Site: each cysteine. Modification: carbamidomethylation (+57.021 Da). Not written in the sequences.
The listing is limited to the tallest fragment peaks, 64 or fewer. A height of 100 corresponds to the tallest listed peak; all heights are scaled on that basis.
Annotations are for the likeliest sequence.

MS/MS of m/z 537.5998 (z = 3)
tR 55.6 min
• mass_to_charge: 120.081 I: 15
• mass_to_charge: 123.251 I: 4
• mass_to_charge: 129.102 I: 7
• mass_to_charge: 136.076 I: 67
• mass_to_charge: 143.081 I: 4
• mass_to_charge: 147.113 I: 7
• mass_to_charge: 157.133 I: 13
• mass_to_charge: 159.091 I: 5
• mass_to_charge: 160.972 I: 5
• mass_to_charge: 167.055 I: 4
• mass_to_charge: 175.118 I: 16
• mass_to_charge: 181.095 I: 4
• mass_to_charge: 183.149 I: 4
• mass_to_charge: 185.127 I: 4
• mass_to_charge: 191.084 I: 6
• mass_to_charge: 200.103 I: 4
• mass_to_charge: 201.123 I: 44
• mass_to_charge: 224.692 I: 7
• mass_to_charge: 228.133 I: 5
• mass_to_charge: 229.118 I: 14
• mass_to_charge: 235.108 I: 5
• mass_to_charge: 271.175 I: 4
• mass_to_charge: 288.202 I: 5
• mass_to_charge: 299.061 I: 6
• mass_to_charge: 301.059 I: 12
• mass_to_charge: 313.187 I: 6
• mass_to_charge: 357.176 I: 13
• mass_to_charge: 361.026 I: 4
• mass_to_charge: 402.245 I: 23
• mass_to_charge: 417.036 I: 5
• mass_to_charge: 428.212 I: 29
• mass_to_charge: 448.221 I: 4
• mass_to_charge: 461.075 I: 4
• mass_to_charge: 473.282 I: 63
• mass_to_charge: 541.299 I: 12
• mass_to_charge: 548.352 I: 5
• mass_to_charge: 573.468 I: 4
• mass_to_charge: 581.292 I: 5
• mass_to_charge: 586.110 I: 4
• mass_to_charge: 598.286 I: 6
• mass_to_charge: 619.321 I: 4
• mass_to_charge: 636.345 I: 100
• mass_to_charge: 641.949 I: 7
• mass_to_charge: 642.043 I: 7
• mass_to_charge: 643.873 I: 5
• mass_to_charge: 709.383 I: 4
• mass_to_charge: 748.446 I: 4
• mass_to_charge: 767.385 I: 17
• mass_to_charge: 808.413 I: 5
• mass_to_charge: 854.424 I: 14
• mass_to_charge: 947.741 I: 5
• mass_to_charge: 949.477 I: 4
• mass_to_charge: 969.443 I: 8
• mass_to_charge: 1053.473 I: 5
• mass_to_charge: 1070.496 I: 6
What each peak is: 175.118 = y1, 288.202 = y2, 402.245 = y3, 473.282 = y4, 636.345 = y5, 767.385 = y6, 854.424 = y7, 969.443 = y8, 1070.496 = y9, 229.118 = b2, 357.176 = b3, 428.212 = b4, 541.299 = b5, 271.175 = y2-NH3, 619.321 = y5-NH3, 1053.473 = y9-NH3, 201.123 = a2, 157.133 = int. AL-CO, 185.127 = int. AL, 200.103 = int. QA, 228.133 = int. NL, 235.108 = int. YA, 313.187 = int. LQA, 136.076 = imm Y
Top candidate: DLQALTDSMYANLR
Posterior probability: 99%
Calculated mass: 1609.7770 Da; Share of listed intensity explained: 74%; Source protein: Prostacyclin synthase (PTGIS, A0A8I3PJM8); Residues: 132-145; Protein's organism: Canis lupus; Precursor neutral mass: 1609.778 Da; Order not fixed by the main ion series: D1-L2

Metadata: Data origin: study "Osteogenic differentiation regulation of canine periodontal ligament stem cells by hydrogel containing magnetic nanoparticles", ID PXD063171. The biological material was derived from Canis lupus lupus. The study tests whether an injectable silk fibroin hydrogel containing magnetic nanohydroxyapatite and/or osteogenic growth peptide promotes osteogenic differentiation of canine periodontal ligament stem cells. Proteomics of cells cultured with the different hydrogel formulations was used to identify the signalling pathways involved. Recorded for this sample: material: periodontal ligament stem cells. The protein sample was treated with trypsin for digestion. Instrument of acquisition: Q Exactive.